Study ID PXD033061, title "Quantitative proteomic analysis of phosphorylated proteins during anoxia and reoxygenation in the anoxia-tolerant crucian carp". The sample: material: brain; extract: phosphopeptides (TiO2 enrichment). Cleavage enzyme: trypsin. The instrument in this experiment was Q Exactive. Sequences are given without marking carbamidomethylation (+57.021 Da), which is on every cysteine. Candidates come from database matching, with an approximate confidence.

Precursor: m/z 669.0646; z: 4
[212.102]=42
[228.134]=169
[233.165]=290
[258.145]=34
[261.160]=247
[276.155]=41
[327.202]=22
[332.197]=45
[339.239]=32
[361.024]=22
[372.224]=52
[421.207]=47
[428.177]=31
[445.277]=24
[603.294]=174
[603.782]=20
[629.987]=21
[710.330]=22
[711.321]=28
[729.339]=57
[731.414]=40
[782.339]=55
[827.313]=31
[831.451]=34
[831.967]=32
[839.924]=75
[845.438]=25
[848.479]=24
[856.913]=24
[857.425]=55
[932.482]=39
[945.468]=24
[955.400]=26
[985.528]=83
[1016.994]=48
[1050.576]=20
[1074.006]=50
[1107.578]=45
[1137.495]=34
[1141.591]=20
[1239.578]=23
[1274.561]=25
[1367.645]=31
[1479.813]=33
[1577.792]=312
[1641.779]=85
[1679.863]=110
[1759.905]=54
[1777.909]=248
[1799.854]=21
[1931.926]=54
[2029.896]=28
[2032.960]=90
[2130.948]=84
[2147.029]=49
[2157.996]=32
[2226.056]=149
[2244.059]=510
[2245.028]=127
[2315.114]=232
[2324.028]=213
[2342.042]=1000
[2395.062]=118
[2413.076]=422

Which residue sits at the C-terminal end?
K, lysine.

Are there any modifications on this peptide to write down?
Yes. Modification entry: phosphorylation on S18.

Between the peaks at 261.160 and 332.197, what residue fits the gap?
With a residue mass of 71.037, alanine (A) matches the gap of 71.037.

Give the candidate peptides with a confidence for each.
  IFAPNTDQMHVVDHLKGS[+79.9663]PTEEK (prob. 99%)

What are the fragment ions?
212.102,int. PN
233.165,a2+
258.145,y2-H2O+
261.160,b2+
276.155,y2+
332.197,b3+
428.177,int. PNTD
603.294,y5+
710.330,y12++
729.339,y7-H3PO4+
827.313,y7+
857.425,y8-H3PO4+
955.400,y8+
1016.994,y18-H3PO4++
1074.006,y19-H3PO4++
1107.578,y10-H3PO4+
1137.495,b10-H2O+
1931.926,y17-H3PO4+
2029.896,y17+
2032.960,y18-H3PO4+
2130.948,y18+
2147.029,y19-H3PO4+
2244.059,y20-H3PO4+
2315.114,y21-H3PO4+
2324.028,y20-H2O+
2342.042,y20+
2395.062,y21-H2O+
2413.076,y21+